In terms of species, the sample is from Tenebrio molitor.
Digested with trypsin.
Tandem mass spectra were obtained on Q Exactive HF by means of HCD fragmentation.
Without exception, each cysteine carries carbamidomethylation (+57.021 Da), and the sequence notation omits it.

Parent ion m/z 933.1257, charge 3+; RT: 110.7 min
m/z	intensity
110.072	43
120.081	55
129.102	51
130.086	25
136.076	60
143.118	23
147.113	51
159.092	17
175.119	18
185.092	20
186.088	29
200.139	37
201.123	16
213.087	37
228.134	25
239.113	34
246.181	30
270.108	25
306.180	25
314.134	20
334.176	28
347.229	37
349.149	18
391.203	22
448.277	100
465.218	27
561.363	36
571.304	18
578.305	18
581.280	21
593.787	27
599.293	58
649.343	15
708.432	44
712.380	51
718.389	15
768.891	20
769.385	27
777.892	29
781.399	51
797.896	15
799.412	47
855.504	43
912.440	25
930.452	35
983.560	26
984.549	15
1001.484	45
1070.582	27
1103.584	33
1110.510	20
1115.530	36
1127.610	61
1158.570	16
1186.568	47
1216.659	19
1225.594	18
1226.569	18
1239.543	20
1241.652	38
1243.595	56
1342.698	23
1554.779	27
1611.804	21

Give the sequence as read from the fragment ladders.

With m/z 933.1257 and charge 3+, the precursor has a neutral mass of 2796.355 Da.

For the y series, read from the C-terminus and start from water plus a proton (19.018):
y1 147.113: +128.095 = K
y2 246.181: +99.068 = V
y3 347.229: +101.048 = T
y4 448.277: +101.048 = T
y5 561.363: +113.086 = L/I
y6 708.432: +147.069 = F
y7 855.504: +147.072 = F
y8 983.560: +128.056 = Q
y9 1070.582: +87.022 = S
y10 1127.610: +57.028 = G
y11 1241.652: +114.042 = N
y12 1342.698: +101.046 = T
y14 1554.779: +212.081 = a gap that could be D + P
y15 1611.804: +57.025 = G
Delta (MH+ - last y): 1185.56 = residues left unassigned

b series, reading in from the N-terminus, initial value a proton (1.007):
b2 239.113: +238.106 = a gap that could be H + T
b(n) 599.293: +360.180 = residues left unassigned
b(n) 712.380: +113.087 = L/I
b(n) 799.412: +87.032 = S
b(n) 930.452: +131.040 = M
b(n) 1001.484: +71.032 = A
b(n) 1115.530: +114.046 = N
b(n) 1186.568: +71.038 = A
b(n) 1243.595: +57.027 = G

What the steps support is [238.106 Da][360.180 Da]LSMANAG[212.081 Da]TNGSQFFLTTVK; they leave the rest open. I and L are not distinguished.

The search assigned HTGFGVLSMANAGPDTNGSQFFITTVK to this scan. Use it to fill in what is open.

HT weighs 238.107, for the gap of 238.106.
GFGV weighs 360.180, for the gap of 360.180.
PD weighs 212.080, for the gap of 212.081.
Peptide mass: 2796.354 Da (calculated).

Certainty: high
Marked peaks: H immonium 110.072, F immonium 120.081, y1-H2O+ 129.102, y1-NH3+ 130.086, y1+ 147.113, PD-CO internal 185.092, AN internal 186.088, LS internal 201.123, PD internal 213.087, b2+ 239.113, y2+ 246.181, GPD internal 270.108, PDT internal 314.134, y3+ 347.229, b8-H2O++ 391.203, y4+ 448.277, y5+ 561.363, b6-H2O+ 581.280, b12++ 593.787, b6+ 599.293, y6+ 708.432, b7+ 712.380, y14-H2O++ 768.891, y14-NH3++ 769.385, y14++ 777.892, b8-H2O+ 781.399, y15-NH3++ 797.896, b8+ 799.412, y7+ 855.504, b9-H2O+ 912.440, b9+ 930.452, y8+ 983.560, b10+ 1001.484, y9+ 1070.582, b11+ 1115.530, y10+ 1127.610, a12+ 1158.570, b12+ 1186.568, b13-NH3+ 1226.569, y11+ 1241.652, b13+ 1243.595, y12+ 1342.698, y14+ 1554.779, y15+ 1611.804